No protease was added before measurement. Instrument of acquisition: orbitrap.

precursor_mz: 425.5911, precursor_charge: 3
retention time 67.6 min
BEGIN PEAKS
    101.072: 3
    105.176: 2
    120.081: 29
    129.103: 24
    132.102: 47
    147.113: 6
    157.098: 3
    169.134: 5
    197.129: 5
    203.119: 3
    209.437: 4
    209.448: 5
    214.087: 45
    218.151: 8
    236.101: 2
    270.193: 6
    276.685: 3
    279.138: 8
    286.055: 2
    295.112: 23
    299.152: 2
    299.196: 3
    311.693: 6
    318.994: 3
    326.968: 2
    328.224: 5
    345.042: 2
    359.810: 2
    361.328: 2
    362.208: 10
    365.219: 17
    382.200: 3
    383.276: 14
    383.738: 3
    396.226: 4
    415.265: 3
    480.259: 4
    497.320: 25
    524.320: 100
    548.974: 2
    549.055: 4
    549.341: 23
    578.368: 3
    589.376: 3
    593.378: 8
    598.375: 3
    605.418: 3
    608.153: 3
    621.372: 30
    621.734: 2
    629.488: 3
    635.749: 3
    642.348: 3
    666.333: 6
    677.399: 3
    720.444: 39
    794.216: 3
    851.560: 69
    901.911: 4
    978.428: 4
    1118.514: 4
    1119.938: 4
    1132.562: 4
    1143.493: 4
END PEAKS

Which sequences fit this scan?
RLINTQAIFAK, probability 99%

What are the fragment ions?
immonium F = 120.081; b4 = 497.320; y1-H2O = 129.103; y5 = 549.341; y3 = 365.219; b3 = 383.276; y2 = 218.151; y1 = 147.113; b2 = 270.193; y6 = 677.399; immonium Q = 101.072
Probable co-eluting peptide: KPAGGIPVL (2+, m/z 426.27): y1 = 132.102; y3 = 328.224; b6 = 524.320; b7 = 621.372; b8 = 720.444